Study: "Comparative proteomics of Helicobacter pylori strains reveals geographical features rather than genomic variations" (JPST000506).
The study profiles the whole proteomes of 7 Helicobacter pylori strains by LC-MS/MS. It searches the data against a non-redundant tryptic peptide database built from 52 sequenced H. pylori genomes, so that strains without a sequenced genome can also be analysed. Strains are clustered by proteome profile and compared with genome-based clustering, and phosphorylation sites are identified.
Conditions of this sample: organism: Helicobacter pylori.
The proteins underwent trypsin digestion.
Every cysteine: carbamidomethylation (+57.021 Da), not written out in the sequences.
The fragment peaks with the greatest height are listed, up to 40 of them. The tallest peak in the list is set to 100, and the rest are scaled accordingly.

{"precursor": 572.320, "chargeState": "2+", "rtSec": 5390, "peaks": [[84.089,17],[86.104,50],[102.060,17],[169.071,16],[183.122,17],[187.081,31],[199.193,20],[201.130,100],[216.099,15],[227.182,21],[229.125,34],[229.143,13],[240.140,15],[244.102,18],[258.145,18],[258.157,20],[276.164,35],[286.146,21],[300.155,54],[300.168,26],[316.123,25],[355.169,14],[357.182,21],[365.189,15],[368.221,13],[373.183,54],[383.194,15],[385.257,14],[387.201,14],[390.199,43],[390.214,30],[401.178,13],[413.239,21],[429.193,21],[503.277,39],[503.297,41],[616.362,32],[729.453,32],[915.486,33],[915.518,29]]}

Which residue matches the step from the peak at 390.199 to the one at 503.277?
Taking the difference yields 113.078, in agreement with leucine or isoleucine (L/I), residue mass 113.084.

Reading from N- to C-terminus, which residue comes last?
Residue: lysine (K).

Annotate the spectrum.
390.199 is y3 +NEK | 503.277 is y4 +L | 616.362 is y5 +I | 729.453 is y6 +I | 915.518 is y8 +GE | 258.145 is a3

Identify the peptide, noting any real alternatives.
VEGEIILNEK
Estimated confidence: 99%

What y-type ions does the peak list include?
y3, y4, y5, y6 and y8.

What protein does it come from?
Multifunctional fusion protein (rpoB, A0A387LBH5, Helicobacter pylori), residues 652 to 661.

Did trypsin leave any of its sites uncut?
None.

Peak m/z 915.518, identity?
At m/z 915.518: y8, corresponding to the last 8 residues (GEIILNEK), charge 1+.